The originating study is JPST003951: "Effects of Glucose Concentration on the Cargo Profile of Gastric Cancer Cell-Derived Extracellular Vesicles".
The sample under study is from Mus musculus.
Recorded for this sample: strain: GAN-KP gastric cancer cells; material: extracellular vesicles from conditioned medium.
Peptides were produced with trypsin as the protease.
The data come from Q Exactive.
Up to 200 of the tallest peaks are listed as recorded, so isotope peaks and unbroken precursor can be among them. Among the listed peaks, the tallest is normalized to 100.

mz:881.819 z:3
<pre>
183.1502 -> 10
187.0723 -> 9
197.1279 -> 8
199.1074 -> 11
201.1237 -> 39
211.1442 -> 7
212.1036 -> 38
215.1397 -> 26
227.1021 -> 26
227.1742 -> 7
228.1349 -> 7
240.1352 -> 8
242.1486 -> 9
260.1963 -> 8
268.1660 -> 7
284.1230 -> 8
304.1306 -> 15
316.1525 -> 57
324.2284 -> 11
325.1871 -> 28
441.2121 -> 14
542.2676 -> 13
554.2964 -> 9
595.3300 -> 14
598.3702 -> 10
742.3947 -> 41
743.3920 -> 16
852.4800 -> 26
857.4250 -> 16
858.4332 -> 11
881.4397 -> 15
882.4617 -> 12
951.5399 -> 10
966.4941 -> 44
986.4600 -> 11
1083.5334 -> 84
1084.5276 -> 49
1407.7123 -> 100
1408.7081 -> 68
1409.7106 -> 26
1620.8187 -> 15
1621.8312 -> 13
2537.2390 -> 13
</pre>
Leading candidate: SLDLTGPLLLGGVPNLPEDFPVHSR, 90%
Modified residues: none
Chemical formula: C120H191N31O36
Monoisotopic mass: 2642.4068 Da
Bond coverage: 9 of 24
Protein's organism: Mus musculus
Precursor neutral mass: 2642.435 Da
Order not fixed by the main ion series: S1-L2, L4-L10, G11-V13, P14-L16, P21-R25
Explained peaks:
mz,ion
183.1502,internal PL-CO
197.1279,internal VP
199.1074,internal PE-CO
201.1237,b2
211.1442,internal PL
212.1036,internal PN
215.1397,internal LT
227.1021,internal PE
227.1742,internal LL
228.1349,internal NL
268.1660,internal GPL
316.1525,b3
324.2284,internal PLL
325.1871,internal PNL
542.2676,y9++
595.3300,y5
742.3947,y6
743.3920,y6 isotope
857.4250,y7
858.4332,y7 isotope
986.4600,y8
1083.5334,y9
1084.5276,y9 isotope
1407.7123,y12
1408.7081,y12 isotope
1409.7106,y12 2nd isotope
1620.8187,y15
1621.8312,y15 isotope